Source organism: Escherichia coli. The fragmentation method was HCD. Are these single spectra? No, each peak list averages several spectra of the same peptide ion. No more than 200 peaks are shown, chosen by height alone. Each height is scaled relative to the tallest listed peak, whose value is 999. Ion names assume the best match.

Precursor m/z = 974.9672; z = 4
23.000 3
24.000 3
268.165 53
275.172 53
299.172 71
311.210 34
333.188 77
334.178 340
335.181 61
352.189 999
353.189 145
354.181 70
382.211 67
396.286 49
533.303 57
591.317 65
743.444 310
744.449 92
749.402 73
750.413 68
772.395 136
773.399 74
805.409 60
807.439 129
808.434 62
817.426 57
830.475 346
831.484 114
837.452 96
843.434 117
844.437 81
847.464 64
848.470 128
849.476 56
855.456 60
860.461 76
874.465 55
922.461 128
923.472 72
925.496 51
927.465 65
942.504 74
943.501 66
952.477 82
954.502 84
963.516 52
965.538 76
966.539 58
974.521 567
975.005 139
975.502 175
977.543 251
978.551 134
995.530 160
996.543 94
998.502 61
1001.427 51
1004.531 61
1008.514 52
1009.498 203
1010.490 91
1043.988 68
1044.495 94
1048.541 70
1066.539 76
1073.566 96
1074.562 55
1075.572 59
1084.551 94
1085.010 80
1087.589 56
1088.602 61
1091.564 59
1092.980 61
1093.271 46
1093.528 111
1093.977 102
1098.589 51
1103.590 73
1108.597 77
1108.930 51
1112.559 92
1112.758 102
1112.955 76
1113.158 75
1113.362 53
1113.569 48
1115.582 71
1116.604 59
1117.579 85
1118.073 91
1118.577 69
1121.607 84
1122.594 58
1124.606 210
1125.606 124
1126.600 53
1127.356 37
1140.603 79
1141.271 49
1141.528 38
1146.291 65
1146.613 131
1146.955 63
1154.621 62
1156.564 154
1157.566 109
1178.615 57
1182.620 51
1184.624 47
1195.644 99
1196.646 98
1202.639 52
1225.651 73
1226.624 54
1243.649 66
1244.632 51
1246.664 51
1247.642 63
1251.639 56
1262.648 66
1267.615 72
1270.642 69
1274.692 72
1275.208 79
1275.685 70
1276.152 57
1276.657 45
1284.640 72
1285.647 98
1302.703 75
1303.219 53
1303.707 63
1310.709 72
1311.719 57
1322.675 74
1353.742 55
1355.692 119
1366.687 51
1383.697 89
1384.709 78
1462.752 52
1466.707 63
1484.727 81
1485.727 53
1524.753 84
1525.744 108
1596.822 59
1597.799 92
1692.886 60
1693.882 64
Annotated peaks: y3 +TGR at 333.188 | y5 +SI at 533.303 | y7 +PL at 743.444 | y8 +S at 830.475 | y9 +F at 977.543 | y10 +F at 1124.606 | y11 +A at 1195.644 | y12 +C(cam) at 1355.692 | y13 +E at 1484.727 | y14 +L at 1597.799 | b12 at 1141.528 | b22++ at 1093.977 | y11-NH3 at 1178.615 | y13-H2O at 1466.707 | y15-H2O at 1692.886 | y17-NH3++ at 954.502 | b14-H2O at 1267.615 | b15-H2O at 1366.687 | y7 M+1 at 744.449 | y8 M+1 at 831.484 | y9 M+1 at 978.551 | y10 M+1 at 1125.606 | y10 M+2 at 1126.600 | y11 M+1 at 1196.646 | y13 M+1 at 1485.727 | y15-H2O M+1 at 1693.882
Proposed peptides:
#1 ALAMGGIFGGEHSGVN(deam)DETQN(deam)VLLEC(cam)AFFSPLSITGR	probable
Modifications: deamidation on N16, deamidation on N21 and carbamidomethylation on C26
Elemental formula: C170H262N44O57S2
Monoisotopic mass: 3895.8397 Da
Explained intensity: 21%
Order not shown by the fragments: A1-H12, S13-V22, P31-L32, S33-I34, T35-R37